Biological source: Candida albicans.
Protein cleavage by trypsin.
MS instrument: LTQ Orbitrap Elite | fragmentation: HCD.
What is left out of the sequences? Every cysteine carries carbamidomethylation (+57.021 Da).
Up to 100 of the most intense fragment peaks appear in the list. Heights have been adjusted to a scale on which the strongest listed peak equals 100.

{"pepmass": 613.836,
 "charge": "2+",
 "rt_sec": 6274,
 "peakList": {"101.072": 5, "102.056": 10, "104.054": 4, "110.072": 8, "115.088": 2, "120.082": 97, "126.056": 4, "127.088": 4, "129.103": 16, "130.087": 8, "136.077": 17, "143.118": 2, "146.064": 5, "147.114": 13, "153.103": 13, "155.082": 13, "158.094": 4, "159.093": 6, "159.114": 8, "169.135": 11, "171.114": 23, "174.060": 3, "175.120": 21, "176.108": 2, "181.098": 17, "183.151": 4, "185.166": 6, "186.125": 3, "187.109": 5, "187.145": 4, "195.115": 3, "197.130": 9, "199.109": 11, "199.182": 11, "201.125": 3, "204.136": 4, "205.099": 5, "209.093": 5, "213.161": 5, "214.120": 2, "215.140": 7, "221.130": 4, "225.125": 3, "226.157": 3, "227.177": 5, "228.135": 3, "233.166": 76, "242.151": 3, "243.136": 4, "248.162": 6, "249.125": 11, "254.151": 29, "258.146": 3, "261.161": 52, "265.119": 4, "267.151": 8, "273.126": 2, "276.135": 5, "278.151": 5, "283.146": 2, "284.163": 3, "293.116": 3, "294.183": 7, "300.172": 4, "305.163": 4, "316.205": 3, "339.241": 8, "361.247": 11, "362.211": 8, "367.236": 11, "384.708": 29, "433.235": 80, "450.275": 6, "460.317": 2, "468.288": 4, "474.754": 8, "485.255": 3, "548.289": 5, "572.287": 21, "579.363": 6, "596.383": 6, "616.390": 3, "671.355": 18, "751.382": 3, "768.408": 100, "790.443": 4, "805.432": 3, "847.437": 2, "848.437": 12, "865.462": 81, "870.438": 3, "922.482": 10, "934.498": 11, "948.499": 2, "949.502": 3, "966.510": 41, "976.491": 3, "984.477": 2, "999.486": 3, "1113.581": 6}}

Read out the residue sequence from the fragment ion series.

Precursor record: m/z 613.836 | charge 2+ | neutral mass 1225.657 Da.

y series read C-terminus first; origin at water plus a proton (19.018):
y1 175.120: +156.102 = R
y3 485.255: +310.135 = a gap, perhaps F + Y
y4 572.287: +87.032 = S
y5 671.355: +99.068 = V
y6 768.408: +97.053 = P
y7 865.462: +97.054 = P
y8 966.510: +101.048 = T
y9 1113.581: +147.071 = F
How far from the last y ion to MH+? 113.08 = L/I

b series, N-terminal residue first, counted from a proton (1.007):
b2 261.161: +260.154 = a gap, perhaps F + L/I
b3 362.211: +101.050 = T

The steps fix LFTPPVS<310.135>R, where a mass stands for residues that they leave open. Mass does not tell L from I, so L stands for either.

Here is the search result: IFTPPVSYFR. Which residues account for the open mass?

310.135: YF, 310.132 by calculation
Whole peptide: calculated 1225.650 Da, measured 1225.657.

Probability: 0.99
Fragment annotation:
175.120 → y1
485.255 → y3
572.287 → y4
671.355 → y5
768.408 → y6
384.708 → y6^2
865.462 → y7
433.235 → y7^2
966.510 → y8
1113.581 → y9
261.161 → b2
362.211 → b3
158.094 → y1-NH3
305.163 → y2-NH3
751.382 → y6-NH3
848.437 → y7-NH3
948.499 → y8-H2O
474.754 → y8-H2O^2
548.289 → y9-H2O^2
233.166 → a2
159.114 → VS-CO internal
169.135 → PV-CO internal
171.114 → TP-CO internal
181.098 → TP-H2O internal
187.109 → VS internal
195.115 → PP internal
197.130 → PV internal
199.109 → TP internal
221.130 → FT-CO internal
249.125 → FT internal
284.163 → PVS internal
294.183 → PPV internal
120.082 → imm. F
136.077 → imm. Y